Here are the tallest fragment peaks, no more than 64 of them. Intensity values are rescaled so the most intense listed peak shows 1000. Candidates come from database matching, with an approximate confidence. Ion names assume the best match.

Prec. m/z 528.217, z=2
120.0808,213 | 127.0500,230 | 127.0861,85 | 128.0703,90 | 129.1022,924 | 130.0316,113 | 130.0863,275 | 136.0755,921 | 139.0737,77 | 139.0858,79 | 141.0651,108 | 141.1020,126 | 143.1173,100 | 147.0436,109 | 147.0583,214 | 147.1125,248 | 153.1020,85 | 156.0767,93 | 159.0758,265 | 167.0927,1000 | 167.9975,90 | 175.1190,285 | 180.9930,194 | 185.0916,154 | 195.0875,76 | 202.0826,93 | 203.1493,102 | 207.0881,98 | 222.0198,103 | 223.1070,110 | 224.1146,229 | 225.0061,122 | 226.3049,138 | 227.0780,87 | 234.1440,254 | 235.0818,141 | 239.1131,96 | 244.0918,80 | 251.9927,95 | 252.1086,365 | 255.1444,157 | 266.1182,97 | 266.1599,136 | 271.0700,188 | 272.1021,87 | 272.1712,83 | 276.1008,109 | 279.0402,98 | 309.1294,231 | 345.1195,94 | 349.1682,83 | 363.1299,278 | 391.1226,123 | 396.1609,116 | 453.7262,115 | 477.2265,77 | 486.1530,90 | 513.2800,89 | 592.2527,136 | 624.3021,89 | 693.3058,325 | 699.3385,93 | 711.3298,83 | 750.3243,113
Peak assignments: 147.1125 (y1), 477.2265 (y4), 693.3058 (y6), 276.1008 (b2), 363.1299 (b3), 129.1022 (y1-H2O), 130.0863 (y1-NH3), 345.1195 (b3-H2O)
Likeliest peptide: (+57.02)-AM(+15.99)SESSENK
Assignment confidence: about even
Observed mass: 1054.419 Da

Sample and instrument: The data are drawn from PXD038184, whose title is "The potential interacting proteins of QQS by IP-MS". organism=Arabidopsis thaliana. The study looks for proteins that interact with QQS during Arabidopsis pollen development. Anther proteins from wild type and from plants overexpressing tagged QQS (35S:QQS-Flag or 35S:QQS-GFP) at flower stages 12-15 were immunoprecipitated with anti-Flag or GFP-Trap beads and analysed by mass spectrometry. The sample: material: anthers; time: flower stage 12-15; extract: immunoprecipitate. The peptides result from digestion with trypsin. Acquisition details: instrument LTQ, fragmentation HCD.